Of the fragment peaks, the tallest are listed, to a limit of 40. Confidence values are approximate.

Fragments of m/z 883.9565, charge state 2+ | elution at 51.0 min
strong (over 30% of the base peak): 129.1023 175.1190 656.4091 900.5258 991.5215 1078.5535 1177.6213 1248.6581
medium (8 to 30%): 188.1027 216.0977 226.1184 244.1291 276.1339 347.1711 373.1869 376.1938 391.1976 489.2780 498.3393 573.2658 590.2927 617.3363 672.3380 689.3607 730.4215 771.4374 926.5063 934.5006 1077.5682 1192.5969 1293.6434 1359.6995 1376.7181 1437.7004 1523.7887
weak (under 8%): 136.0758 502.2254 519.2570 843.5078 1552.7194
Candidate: DKFQAVSGYDGTPLLR
Match confidence: 0.99
Mods: none; Theoretical neutral mass: 1765.8999 Da; Error: -0.8 ppm; Intensity explained: 68%; Cleavages seen: 11 of 15; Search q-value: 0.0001; Precursor neutral mass: 1765.898 Da; Order taken from the database: D1-K2, G11-T12, P13-L15
Explained peaks: Y immonium 136.0758; y1 175.1190; b2-H2O 226.1184; b2 244.1291; int. FQ 276.1339; int. FQA 347.1711; b3-H2O 373.1869; b3 391.1976; y4 498.3393; b4-NH3 502.2254; b4 519.2570; b5-NH3 573.2658; b5 590.2927; y6 656.4091; b6-NH3 672.3380; b6 689.3607; y7 771.4374; y8 934.5006; y9 991.5215; y10 1078.5535; y11 1177.6213; y12 1248.6581; y13-NH3 1359.6995; y13 1376.7181; y14 1523.7887

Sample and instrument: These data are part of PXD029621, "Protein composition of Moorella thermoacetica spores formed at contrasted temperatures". Sample source (organism): Moorella thermoacetica ATCC 39073. Protein cleavage by trypsin. The instrument was Exactive Plus, and the fragmentation method was HCD.